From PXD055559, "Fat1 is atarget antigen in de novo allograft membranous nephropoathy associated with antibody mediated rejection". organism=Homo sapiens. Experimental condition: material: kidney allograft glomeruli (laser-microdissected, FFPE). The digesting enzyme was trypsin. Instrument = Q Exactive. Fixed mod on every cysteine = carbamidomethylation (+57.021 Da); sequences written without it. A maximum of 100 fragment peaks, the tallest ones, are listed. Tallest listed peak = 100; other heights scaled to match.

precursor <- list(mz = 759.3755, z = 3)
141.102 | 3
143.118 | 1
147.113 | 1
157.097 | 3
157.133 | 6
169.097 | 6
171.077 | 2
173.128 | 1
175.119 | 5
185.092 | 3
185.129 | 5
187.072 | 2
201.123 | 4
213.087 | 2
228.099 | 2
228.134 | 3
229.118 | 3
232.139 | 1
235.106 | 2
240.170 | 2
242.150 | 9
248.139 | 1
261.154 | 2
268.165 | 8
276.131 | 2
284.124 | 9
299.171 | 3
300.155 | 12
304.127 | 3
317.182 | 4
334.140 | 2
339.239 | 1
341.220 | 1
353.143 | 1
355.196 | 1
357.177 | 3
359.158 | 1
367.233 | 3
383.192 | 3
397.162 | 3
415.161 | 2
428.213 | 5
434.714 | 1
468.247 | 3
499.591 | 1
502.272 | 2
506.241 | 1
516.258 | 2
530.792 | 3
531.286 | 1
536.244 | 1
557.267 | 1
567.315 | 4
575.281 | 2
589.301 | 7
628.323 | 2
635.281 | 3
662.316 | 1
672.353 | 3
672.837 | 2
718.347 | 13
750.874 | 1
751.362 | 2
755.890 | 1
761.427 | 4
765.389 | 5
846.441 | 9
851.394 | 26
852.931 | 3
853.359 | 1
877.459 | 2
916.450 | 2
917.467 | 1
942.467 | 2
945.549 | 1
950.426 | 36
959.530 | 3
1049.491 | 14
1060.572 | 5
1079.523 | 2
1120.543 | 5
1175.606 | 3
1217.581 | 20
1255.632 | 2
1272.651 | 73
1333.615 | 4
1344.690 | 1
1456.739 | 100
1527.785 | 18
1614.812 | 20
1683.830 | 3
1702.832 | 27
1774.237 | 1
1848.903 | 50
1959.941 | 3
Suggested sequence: ADLQFSSAP(+15.99)APDTLKESQAQR (prob. 0.90)
Elemental formula: C96H154N28O36; Precursor mass error: -1.5 ppm; Intensity explained: 61%; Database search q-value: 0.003; Taxon: Homo sapiens; Neutral mass: 2275.105 Da; Stretches of unproven order: A1-D2, Q18-Q20
Identified fragments:
internal AP-CO	141.102
internal AP(+15.99)-CO	157.097
internal AP	169.097
y1	175.119
internal AP(+15.99)	185.092
b2	187.072
internal DL-CO	201.123
internal PD	213.087
internal DL	229.118
internal FS	235.106
internal LQ	242.150
internal APD	284.124
b3	300.155
internal DLQ	357.177
internal SSAP(+15.99)	359.158
b4	428.213
y4	502.272
y9²⁺	530.792
b5-H2O	557.267
b5	575.281
y5	589.301
y11-NH3²⁺	628.323
b6	662.316
y12²⁺	672.353
y6	718.347
y7	846.441
y17-NH3²⁺	916.450
y8	959.530
y9	1060.572
y10	1175.606
y11-NH3	1255.632
y11	1272.651
y13	1456.739
y14	1527.785
y15	1614.812
y16-H2O	1683.830
y17	1848.903
y18-NH3	1959.941